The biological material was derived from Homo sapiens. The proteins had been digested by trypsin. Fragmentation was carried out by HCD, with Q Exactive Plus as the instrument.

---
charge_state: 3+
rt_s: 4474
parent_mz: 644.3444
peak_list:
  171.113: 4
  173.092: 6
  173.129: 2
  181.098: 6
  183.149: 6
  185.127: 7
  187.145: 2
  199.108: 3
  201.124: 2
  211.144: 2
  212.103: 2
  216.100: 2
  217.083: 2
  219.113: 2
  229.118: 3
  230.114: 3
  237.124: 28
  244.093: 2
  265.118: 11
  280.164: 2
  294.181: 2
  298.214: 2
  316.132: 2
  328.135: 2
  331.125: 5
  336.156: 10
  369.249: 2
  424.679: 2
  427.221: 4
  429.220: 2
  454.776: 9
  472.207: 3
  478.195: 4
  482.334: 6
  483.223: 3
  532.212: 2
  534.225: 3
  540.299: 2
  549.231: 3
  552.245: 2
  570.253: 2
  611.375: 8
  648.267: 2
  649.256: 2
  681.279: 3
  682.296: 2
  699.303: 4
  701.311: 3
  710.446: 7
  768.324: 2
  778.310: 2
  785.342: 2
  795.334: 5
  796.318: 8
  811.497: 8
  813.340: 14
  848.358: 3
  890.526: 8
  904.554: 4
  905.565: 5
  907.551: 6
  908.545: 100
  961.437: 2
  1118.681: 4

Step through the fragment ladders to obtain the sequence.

The neutral mass of the precursor (m/z 644.3444, 3+) is 1930.011 Da.

y ladder from the C-terminus, baseline water + proton = 19.018:
y1 185.127: +166.109 = R(+10.01)
y2 298.214: +113.087 = L/I
y3 369.249: +71.035 = A
y4 482.334: +113.085 = L/I
y5 611.375: +129.041 = E
y6 710.446: +99.071 = V
y7 811.497: +101.051 = T
y8 908.545: +97.048 = P
y10 1118.681: +210.136 = possibly L/I + P (order not shown)
From the final y ion to the full peptide (MH+): 812.34 = an unread stretch

For the b series, read from the N-terminus and start from a proton (1.007):
b2 265.118: +264.111 = possibly T + Y (order not shown)
b3 336.156: +71.038 = A
b4 483.223: +147.067 = F
b5 570.253: +87.030 = S
b6 699.303: +129.050 = E
b7 813.340: +114.037 = N

These steps get as far as [264.111 Da]AFSEN[210.136 Da]PTVELALR[Label:13C(6)15N(4)], leaving the gaps open. Leu and Ile weigh the same, so both are written L.

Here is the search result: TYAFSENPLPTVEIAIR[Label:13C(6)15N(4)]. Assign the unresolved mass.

264.111: TY, 264.111 by calculation
210.136: PL, 210.137 by calculation
Peptide mass: 1930.008 Da (calculated).

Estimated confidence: 0.99
What each peak is: y1 = 185.127 | y2 = 298.214 | y3 = 369.249 | y4 = 482.334 | y5 = 611.375 | y6 = 710.446 | y7 = 811.497 | y8 = 908.545 | y8^2 = 454.776 | y10 = 1118.681 | b2 = 265.118 | b3 = 336.156 | b4 = 483.223 | b5 = 570.253 | b6 = 699.303 | b7 = 813.340 | y8-H2O = 890.526 | b5-H2O = 552.245 | b7-H2O = 795.334 | b7-NH3 = 796.318 | a2 = 237.124 | PT-CO internal = 171.113 | TV-CO internal = 173.129 | PT-H2O internal = 181.098 | PL-CO internal = 183.149 | PT internal = 199.108 | TV internal = 201.124 | PL internal = 211.144 | NP internal = 212.103 | EN-CO internal = 216.100 | SE internal = 217.083 | AF internal = 219.113 | VE internal = 229.118 | EN internal = 244.093 | SEN internal = 331.125 | PTVE internal = 427.221 | FSEN internal = 478.195